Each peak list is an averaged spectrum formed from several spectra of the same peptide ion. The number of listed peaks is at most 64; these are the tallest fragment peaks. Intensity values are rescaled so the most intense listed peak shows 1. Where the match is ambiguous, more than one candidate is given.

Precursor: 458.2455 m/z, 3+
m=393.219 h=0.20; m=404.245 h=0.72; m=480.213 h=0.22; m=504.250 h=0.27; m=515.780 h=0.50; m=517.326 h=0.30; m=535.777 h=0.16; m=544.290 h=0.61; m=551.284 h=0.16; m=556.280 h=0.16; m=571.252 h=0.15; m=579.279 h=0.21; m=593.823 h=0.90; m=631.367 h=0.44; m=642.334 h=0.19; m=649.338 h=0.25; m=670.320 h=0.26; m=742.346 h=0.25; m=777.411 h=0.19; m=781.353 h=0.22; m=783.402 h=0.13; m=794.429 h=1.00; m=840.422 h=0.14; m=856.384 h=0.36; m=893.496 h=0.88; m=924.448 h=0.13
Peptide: GEVGHVYNIGTVK
Confidence in the match: 99%
Modified residues: none
Formula: C61H97N17O19
Bond coverage: 8 of 12
Residues the ladder does not order: G1-E2, G10-K13
Peaks accounted for: y4 at 404.245; y5 +I at 517.326; y6 +N at 631.367; y7 +Y at 794.429; y8 +V at 893.496; y9(2+) +H at 515.780; y10(2+) +G at 544.290; y11(2+) +V at 593.823; b5 at 480.213; b6 +V at 579.279; b7 +Y at 742.346; b8 +N at 856.384; y10-NH3(2+) at 535.777; y12-H2O(2+) at 649.338; a6 at 551.284; VGHV internal at 393.219

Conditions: The sample was obtained from Zea mays. The fragmentation method was CID.